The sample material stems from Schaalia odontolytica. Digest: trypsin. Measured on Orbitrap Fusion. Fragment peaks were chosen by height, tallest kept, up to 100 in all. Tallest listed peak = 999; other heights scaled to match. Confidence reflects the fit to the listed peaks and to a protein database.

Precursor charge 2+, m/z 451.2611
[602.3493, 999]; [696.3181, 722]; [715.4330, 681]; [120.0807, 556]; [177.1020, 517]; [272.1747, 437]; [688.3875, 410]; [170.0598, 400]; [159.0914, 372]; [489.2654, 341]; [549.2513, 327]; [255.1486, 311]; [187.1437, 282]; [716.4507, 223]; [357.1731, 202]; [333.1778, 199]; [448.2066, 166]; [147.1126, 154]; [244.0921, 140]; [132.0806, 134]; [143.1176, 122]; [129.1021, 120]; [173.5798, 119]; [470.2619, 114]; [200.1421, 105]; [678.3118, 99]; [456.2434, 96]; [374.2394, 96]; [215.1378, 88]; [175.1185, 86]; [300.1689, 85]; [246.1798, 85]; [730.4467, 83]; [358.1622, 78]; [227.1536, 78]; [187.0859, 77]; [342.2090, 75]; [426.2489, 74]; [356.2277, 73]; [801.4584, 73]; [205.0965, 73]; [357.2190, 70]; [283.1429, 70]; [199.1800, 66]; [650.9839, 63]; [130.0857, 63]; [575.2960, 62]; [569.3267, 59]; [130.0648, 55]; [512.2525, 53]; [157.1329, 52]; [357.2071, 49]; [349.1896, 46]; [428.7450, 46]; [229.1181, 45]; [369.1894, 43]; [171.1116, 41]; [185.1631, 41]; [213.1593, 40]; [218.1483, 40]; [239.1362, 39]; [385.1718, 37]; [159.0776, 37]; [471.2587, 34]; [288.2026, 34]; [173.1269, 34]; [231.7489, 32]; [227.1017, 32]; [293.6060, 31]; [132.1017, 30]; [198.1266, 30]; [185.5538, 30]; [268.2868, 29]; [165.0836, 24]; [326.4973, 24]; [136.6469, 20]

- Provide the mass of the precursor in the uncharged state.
  Result 900.508 Da; calc: (m/z − 1.00728) × 2.

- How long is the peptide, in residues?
  It contains 7 residues.

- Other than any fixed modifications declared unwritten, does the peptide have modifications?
  None.

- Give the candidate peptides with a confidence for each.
    WLIDQVK	almost certain, 99%

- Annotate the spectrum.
  602.3493 [y(5)+], 715.4330 [y(6)+], 272.1747 [a(2)+], 159.0914 [immonium W], 489.2654 [y(4)+], 357.1731 [int. IDQ], 147.1126 [y(1)+], 129.1021 [y(1)-H2O+], 470.2619 [int. LIDQ], 456.2434 [int. IDQV], 374.2394 [y(3)+], 300.1689 [b(2)+], 246.1798 [y(2)+], 356.2277 [y(3)-H2O+], 130.0857 [y(1)-NH3+], 471.2587 [y(4)-H2O+]